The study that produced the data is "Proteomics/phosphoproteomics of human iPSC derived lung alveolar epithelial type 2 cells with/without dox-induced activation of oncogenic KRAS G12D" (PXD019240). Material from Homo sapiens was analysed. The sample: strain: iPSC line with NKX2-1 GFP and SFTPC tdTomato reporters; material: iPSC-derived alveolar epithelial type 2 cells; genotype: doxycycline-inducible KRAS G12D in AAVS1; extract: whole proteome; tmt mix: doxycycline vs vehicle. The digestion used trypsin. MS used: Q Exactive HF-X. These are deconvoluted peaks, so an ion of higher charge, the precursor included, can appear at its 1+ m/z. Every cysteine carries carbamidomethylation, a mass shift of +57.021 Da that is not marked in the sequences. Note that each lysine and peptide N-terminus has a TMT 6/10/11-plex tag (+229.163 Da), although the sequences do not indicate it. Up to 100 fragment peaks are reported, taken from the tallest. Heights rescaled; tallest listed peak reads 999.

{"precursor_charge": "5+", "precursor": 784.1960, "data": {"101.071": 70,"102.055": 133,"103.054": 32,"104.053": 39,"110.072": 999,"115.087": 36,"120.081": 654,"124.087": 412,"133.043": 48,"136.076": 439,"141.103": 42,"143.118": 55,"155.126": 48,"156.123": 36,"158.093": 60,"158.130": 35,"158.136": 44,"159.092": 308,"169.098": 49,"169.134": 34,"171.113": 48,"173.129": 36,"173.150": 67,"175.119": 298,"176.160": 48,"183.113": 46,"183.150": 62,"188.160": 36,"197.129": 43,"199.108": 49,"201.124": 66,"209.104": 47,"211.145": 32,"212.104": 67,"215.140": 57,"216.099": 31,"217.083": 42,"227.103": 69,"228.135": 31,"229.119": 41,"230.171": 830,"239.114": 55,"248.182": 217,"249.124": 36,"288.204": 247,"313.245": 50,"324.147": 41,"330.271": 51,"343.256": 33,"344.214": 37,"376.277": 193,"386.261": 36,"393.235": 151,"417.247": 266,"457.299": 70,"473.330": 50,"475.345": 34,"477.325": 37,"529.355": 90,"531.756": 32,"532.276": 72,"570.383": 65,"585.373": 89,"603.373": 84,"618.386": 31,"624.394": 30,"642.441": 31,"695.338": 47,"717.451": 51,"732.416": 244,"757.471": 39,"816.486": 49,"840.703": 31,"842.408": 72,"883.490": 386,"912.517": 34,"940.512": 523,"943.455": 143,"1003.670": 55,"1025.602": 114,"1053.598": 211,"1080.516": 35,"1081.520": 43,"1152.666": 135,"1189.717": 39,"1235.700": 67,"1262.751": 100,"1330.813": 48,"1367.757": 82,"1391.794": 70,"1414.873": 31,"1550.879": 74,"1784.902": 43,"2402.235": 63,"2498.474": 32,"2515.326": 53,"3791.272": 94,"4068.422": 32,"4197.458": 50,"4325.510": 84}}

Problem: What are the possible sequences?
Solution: YPIEHGIITNWDDMEKIWHHTFYN[Deamidated]ELR 99%

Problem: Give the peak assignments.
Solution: {"imm(E)": 102.055, "imm(M)": 104.053, "imm(H)": 110.072, "imm(F)": 120.081, "imm(Y)": 136.076, "internal GI-CO": 143.118, "y1-NH3": 158.093, "imm(W)": 159.092, "internal GI": 171.113, "y1": 175.119, "internal PI-CO": 183.150, "internal IT-H2O": 197.129, "internal PI": 211.145, "internal IT": 215.140, "internal TN": 216.099, "whole tag": 230.171, "internal HT": 239.114, "internal TF": 249.124, "y2": 288.204, "internal WH": 324.147, "b1": 393.235, "y3": 417.247, "y8-H2O^2": 531.756, "y4": 532.276, "b3": 603.373, "y5": 695.338, "b4": 732.416, "y6": 842.408, "y7": 943.455, "y8": 1080.516, "y8+i": 1081.520, "b8": 1152.666, "b9-H2O": 1235.700, "b10": 1367.757}

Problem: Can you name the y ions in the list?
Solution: y1, y2, y3, y4, y5, y6, y7 and y8.

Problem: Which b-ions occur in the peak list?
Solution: b1, b3, b4, b8 and b10.

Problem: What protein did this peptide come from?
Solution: Actin, alpha skeletal muscle (ACTA1, P68133), residues 71 to 97 (not unique: other genes encoding it, 1).

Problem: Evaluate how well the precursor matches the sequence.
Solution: Using the theoretical m/z of 784.1962, one obtains an error of -0.3 ppm.